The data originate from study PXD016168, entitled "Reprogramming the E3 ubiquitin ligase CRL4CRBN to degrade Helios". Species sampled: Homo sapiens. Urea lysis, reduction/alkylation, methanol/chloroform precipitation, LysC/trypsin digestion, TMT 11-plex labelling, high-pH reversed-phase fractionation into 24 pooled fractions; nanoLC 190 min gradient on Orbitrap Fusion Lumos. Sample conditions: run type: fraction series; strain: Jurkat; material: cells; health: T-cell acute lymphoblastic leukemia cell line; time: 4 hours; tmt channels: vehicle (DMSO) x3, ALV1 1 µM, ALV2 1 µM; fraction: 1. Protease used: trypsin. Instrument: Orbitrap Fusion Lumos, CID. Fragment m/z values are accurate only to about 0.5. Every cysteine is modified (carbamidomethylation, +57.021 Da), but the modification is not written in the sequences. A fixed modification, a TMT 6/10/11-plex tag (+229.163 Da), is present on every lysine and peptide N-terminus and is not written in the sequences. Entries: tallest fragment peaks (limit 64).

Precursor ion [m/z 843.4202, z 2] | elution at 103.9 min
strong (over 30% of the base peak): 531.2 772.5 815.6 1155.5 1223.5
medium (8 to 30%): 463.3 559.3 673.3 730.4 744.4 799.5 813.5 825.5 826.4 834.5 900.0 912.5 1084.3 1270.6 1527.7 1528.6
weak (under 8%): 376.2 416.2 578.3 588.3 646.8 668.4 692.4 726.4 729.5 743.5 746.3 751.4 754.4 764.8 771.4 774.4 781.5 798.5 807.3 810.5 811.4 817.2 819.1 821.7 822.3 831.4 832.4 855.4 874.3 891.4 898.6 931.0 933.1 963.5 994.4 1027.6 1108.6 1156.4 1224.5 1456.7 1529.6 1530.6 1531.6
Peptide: WN(deam)GWGYNDSK
ID confidence: very strong
Formula: C72[13C]8H110N16[15N]2O22; Calculated mass: 1684.8251 Da; Precursor error: +0.4 ppm; Matched intensity: 38%; Bonds covered: 9 of 9; Protein: Alkyldihydroxyacetonephosphate synthase, peroxisomal (AGPS, O00116); Protein positions: 93-102; Organism: Homo sapiens; Neutral mass: 1684.826 Da; Residues whose order the peaks leave open: none
Annotated peaks: 376.2 (y1); 416.2 (b1); 463.3 (y2); 531.2 (b2); 578.3 (y3); 588.3 (b3); 692.4 (y4); 746.3 (a4); 774.4 (b4); 813.5 (b5-H2O); 831.4 (b5); 832.4 (b5 isotope); 834.5 (precursor-H2O^2); 855.4 (y5); 912.5 (y6); 994.4 (b6); 1108.6 (b7); 1155.5 (y8); 1156.4 (y8 isotope); 1223.5 (b8); 1224.5 (b8 isotope); 1270.6 (y9)